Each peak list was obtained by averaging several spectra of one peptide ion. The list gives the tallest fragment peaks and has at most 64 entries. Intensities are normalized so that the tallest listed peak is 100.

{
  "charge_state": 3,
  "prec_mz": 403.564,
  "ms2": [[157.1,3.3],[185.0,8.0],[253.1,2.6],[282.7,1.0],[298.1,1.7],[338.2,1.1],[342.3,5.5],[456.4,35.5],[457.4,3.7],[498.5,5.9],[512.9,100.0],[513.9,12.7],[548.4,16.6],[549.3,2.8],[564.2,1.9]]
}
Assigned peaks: y2 +YR 338.2, y4 +PE 564.2, y7++ +PLH 456.4, y8++ +L 512.9, y9++ +A 548.4, b2 +LA 185.0, b3 +L 298.1
Interpretation: LALPLHPEYR, probability 99%
Elemental formula: C57H89N15O14 | Calculated mass: 1207.6713 Da | Matched intensity: 81%

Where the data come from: The analysed material came from Escherichia coli. Ions fragmented via CID. Fragment masses are of low resolution, good to about 0.5 m/z.